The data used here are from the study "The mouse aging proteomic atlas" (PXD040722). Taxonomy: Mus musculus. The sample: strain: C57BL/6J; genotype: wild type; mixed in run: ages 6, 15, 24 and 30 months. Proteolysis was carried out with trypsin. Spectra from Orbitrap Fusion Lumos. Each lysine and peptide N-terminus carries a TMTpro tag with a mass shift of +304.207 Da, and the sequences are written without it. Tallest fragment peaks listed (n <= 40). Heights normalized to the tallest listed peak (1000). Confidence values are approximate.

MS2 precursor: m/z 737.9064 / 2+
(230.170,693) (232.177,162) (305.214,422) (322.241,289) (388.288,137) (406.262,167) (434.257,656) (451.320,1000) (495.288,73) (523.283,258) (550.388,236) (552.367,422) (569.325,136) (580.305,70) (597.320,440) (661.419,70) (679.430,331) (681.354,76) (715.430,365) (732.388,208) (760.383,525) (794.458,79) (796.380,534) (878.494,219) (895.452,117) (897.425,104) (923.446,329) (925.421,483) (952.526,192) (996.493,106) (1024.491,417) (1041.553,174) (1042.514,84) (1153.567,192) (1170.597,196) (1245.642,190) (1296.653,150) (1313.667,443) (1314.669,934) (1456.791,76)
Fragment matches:
* 451.320 = y1 +K
* 550.388 = y2 +V
* 679.430 = y3 +E
* 794.458 = y4 +D
* 952.526 = y6 +GT
* 523.283 = b1 +W[+31.9898]
* 580.305 = b2 +G
* 681.354 = b3 +T
* 796.380 = b4 +D
* 925.421 = b5 +E
* 1024.491 = b6 +V
* 661.419 = y3-H2O
* 495.288 = a1
* 897.425 = a5
* 996.493 = a6
* 305.214 = whole tag
First choice: W[+31.9898]GTDEVK, probability 90%
Mods: dioxidation on W1
Elemental formula: C53[13C]14H105N11[15N]4O21
Error: +1.5 ppm
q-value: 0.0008
Species: Mus musculus
Precursor neutral mass: 1473.798 Da
Order not shown by the fragments: none